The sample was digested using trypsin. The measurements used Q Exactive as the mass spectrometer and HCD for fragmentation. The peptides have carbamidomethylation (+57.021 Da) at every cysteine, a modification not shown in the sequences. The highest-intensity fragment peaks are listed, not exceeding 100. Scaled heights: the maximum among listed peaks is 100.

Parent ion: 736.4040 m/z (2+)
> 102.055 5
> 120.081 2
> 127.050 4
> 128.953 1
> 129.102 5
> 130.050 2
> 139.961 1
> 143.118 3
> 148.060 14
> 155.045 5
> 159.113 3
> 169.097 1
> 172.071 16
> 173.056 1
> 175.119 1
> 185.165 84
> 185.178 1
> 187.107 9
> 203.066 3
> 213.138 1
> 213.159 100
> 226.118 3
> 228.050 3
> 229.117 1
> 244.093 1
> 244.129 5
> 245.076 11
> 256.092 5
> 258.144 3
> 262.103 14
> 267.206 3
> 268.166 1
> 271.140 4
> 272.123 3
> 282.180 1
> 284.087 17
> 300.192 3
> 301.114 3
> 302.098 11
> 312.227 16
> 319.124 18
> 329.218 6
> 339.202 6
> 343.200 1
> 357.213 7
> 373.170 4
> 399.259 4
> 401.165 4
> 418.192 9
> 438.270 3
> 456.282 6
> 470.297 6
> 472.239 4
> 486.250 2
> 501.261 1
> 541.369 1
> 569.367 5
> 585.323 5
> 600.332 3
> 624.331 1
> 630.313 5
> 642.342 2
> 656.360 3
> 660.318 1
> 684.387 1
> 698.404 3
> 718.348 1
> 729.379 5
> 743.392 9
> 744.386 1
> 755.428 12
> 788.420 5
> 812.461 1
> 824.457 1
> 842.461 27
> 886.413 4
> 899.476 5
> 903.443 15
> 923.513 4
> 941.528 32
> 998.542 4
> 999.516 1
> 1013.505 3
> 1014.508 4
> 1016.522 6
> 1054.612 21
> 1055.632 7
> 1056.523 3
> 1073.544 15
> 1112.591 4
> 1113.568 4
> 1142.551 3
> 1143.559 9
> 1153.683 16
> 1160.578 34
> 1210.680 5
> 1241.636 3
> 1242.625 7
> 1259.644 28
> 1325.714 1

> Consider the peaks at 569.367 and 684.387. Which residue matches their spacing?
The spacing comes out at 115.020. That corresponds to aspartate (D), residue mass 115.027.

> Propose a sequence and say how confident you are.
VIVSGIDKELVGNE, probability 0.99

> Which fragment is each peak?
  102.06 immonium E
  130.05 y1-H2O
  148.06 y1
  159.11 internal VS-CO
  169.10 internal VS-H2O
  172.07 internal GN
  185.17 a2
  187.11 internal VS
  213.16 b2
  229.12 internal ID
  244.09 y2-H2O
  244.13 internal DK
  245.08 y2-NH3
  258.14 internal KE
  262.10 y2
  271.14 internal VGN
  282.18 internal IVS-H2O
  300.19 internal IVS
  301.11 y3-H2O
  302.10 y3-NH3
  312.23 b3
  319.12 y3
  357.21 internal IDK
  373.17 internal DKE
  399.26 b4
  401.17 y4-NH3
  418.19 y4
  438.27 b5-H2O
  456.28 b5
  470.30 internal KELV
  541.37 a6
  569.37 b6
  660.32 y6
  684.39 b7
  788.42 y7
  886.41 y8-NH3
  903.44 y8
  923.51 b9-H2O
  941.53 b9
  1016.52 y9
  1054.61 b10
  1056.52 y10-NH3
  1073.54 y10
  1143.56 y11-NH3
  1153.68 b11
  1160.58 y11
  1241.64 y12-H2O
  1242.63 y12-NH3
  1259.64 y12

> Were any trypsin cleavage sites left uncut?
1 missed: after K8.

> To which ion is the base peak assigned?
Ion: b2. m/z: 213.159. Corresponds to the first 2 residues (VI), charge 1+.